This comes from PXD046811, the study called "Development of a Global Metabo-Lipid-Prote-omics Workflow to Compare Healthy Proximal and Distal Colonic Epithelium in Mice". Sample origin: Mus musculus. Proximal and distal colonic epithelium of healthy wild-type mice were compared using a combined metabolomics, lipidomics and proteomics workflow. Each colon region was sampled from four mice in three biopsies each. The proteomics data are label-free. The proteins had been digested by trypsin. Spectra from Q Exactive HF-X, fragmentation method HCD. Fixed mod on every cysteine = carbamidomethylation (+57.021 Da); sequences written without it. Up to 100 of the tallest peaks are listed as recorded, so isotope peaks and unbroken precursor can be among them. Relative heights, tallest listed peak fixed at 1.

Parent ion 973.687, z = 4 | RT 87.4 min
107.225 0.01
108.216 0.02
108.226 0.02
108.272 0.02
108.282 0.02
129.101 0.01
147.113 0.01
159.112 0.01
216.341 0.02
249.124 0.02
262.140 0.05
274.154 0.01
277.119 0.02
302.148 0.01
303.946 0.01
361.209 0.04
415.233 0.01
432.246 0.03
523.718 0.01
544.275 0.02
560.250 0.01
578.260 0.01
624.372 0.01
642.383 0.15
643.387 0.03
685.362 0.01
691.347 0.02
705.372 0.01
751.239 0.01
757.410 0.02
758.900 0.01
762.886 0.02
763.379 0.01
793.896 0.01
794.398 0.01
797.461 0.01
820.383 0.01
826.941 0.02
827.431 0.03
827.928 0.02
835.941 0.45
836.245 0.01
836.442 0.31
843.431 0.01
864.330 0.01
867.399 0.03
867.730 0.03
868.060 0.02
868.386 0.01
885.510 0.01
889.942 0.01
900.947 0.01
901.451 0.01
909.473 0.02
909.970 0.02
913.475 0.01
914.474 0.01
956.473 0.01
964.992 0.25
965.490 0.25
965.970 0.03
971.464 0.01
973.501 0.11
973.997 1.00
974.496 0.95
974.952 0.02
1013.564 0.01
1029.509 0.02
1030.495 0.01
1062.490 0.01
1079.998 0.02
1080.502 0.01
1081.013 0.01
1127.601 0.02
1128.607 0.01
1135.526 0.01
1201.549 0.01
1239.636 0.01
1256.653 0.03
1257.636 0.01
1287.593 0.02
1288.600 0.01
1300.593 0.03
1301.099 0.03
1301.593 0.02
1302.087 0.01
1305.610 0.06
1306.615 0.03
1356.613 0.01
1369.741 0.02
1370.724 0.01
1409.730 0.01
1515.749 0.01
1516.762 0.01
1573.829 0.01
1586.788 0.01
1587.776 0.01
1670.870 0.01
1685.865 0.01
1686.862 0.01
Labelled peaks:
- 129.101: y1-18
- 147.113: y1
- 751.239: b6
- 864.330: b7
- 867.399: y21^3
- 867.730: y21^3 isotope
- 868.060: y21^3 2nd isotope
- 868.386: y21^3 3rd isotope
- 889.942: y14^2
- 971.464: y15^2
- 1079.998: y17^2
- 1080.502: y17^2 isotope
- 1081.013: y17^2 2nd isotope
- 1135.526: y18-17^2
- 1201.549: y19^2
- 1300.593: y21^2
- 1301.099: y21^2 isotope
- 1301.593: y21^2 2nd isotope
- 1302.087: y21^2 3rd isotope
- 1356.613: y22-17^2
Proposed peptide: CEDCSVLLSVEPTDQGCYPLNDHLFCKPCHLK
Assignment confidence: 90%
PTMs: only the fixed ones
Theoretical neutral mass: 3890.7195 Da
Share of listed intensity explained: 6%
Backbone bonds with an ion: 8 of 31
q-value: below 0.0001
Protein: Filamin-binding LIM protein 1 (Fblim1, Q71FD7)
Taxon: Mus musculus
Looks chimeric with: EFPGFLENQKDPLAVDK [z=2] - y2 262.140, b2 277.119, y3 361.209, y4 432.246, b5 578.260, y6 642.383, b6 691.347, y7 757.410, b7 820.383, y9 1013.564, b9 1062.490, y10 1127.601, y11 1256.653, b11 1305.610, b13 1515.749, y14 1573.829, b14 1586.788, y15 1670.870